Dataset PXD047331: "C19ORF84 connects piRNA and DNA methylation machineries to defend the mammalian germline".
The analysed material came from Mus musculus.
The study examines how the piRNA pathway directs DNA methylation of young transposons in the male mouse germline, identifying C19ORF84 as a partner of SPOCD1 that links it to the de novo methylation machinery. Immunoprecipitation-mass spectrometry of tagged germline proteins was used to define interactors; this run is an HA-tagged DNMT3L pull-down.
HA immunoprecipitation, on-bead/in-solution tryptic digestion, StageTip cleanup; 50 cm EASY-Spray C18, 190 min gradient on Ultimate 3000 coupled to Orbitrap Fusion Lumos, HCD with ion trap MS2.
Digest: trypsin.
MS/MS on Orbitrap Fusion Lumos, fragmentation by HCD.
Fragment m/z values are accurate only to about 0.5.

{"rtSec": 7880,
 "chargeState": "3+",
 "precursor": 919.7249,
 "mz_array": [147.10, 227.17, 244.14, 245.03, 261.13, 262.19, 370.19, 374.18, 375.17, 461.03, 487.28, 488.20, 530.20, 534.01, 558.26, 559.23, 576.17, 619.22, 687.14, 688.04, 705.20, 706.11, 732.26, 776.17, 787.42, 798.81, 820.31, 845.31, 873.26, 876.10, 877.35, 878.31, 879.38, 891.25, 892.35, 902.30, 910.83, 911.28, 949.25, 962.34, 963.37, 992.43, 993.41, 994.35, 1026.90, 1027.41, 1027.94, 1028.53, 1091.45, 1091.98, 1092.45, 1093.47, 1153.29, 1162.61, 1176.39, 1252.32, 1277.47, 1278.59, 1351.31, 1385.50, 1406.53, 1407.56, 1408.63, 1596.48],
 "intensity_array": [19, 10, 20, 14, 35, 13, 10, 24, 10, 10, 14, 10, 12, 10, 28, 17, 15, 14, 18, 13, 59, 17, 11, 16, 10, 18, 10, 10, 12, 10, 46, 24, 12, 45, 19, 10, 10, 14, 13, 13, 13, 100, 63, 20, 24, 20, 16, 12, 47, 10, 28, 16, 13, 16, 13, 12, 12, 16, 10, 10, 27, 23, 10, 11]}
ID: GNC[Carbamidomethyl]EDEPM[Oxidation]DSTVEDAVDGDFALINK - secure, 98%
Modified residues: carbamidomethylation on C3 and oxidation on M8
Elemental formula: C112H173N29O48S2
Matched intensity: 54%
Protein match: Arginyl-tRNA--protein transferase 1 (Ate1, Q9Z2A5)
Protein positions: 109-133
Protein's organism: Mus musculus
Residues the ladder does not order: G1-E4, E6-M8, D9-T11, A15-V16, D19-F20
Peak assignments: y1 = 147.10; y2 = 261.13; y3 = 374.18; y4 = 487.28; y5 = 558.26; y7 = 820.31; y8 = 877.35; y9 = 992.43; y11 = 1162.61; y12 = 1277.47; y13 = 1406.53; b4 = 461.03; b5 = 576.17; b8 = 949.25; b11 = 1252.32; b12 = 1351.31; b6-H2O = 687.14; y4++ or y2-NH3 = 244.14; b6 or y6 = 705.20; b19++ or y19++ = 1026.90; y10 or y20++ = 1091.45; y8 M+1 = 878.31; y9 M+1 = 993.41; y13 M+1 = 1407.56